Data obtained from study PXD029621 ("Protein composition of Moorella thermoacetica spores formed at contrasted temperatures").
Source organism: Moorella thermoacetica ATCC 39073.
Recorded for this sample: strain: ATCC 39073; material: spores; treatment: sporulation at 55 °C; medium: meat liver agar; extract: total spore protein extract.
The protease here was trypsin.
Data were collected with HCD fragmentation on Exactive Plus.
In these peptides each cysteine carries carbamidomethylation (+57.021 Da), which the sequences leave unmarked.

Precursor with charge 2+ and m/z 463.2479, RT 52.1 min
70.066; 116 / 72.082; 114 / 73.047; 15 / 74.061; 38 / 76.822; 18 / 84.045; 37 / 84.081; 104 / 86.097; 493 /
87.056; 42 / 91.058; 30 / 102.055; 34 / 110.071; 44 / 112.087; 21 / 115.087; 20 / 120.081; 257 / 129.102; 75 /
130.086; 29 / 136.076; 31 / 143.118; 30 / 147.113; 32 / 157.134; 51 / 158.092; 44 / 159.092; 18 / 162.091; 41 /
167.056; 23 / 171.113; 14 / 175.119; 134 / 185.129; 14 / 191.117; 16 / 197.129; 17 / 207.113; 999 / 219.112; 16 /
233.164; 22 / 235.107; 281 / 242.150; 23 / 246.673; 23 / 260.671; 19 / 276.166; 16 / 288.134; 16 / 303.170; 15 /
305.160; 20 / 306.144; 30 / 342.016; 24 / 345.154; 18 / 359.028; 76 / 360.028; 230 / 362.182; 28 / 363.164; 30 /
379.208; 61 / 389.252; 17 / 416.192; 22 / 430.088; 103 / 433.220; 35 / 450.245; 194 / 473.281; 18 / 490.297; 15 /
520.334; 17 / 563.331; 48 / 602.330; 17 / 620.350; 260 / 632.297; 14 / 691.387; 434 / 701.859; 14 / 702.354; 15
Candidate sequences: {"SFAGIAGFR": "99%"}
Elemental formula: C43H64N12O11
Monoisotopic mass: 924.4818 Da
Mass error: -0.5 ppm
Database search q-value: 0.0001
Observed mass: 924.481 Da
Labelled peaks: y1 +R at 175.119; y3 +GF at 379.208; y4 +A at 450.245; y5 +I at 563.331; y6 +G at 620.350; y7 +A at 691.387; b2 +SF at 235.107; b3 +A at 306.144; b4 +G at 363.164; y1-NH3 at 158.092; y2-NH3 at 305.160; y3-NH3 at 362.182; y4-NH3 at 433.220; b3-H2O at 288.134; b4-H2O at 345.154; a2 at 207.113; int. GI-CO at 143.118; int. IA-CO at 157.134; int. GI at 171.113; int. IA at 185.129; int. FA-CO at 191.117; int. FA at 219.112; int. AGI at 242.150; imm(L/I) at 86.097; imm(R-NH3) at 112.087; imm(F) at 120.081